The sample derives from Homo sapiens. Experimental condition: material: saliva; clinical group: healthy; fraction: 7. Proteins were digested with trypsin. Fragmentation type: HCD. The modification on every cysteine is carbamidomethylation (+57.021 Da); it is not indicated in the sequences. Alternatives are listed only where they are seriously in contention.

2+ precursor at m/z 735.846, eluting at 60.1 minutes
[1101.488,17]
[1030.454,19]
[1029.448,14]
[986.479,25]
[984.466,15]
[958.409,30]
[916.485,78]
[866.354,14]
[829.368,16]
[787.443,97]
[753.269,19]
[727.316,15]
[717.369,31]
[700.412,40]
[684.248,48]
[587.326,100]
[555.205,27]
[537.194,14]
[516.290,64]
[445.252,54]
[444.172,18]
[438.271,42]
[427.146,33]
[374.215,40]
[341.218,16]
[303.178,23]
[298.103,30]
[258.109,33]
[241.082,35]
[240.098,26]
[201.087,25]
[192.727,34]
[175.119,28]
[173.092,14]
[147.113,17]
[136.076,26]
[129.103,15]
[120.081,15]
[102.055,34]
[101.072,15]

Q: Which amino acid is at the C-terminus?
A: That is arginine (R).

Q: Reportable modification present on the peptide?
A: Yes. The peptide carries the following: cyclisation to pyroglutamate on the N-terminus.

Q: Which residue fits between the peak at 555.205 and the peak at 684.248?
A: The interval measures 129.043 and matches glutamate (E), residue mass 129.043.

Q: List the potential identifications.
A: (pyro)-QGEEQESLAAAAQR (99%)

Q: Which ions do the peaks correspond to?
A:
  101.072 immonium Q
  102.055 immonium E
  175.119 y(1)
  240.098 internal-EQ-H2O
  258.109 internal-EQ
  298.103 b(3)
  303.178 y(2)
  374.215 y(3)
  427.146 b(4)
  444.172 internal-GEEQ
  445.252 y(4)
  516.290 y(5)
  537.194 b(5)-H2O
  555.205 b(5)
  587.326 y(6)
  684.248 b(6)
  700.412 y(7)
  753.269 b(7)-H2O
  787.443 y(8)
  866.354 b(8)-H2O
  916.485 y(9)

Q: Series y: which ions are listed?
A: y1, y2, y3, y4, y5, y6, y7, y8 and y9.

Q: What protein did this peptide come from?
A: Pleckstrin homology domain-containing family G member 6 (PLEKHG6, Q3KR16), residues 356 to 369.

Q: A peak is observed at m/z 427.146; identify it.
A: You are looking at b(4) at m/z 427.146, which corresponds to the first 4 residues (QGEE), charge 1+.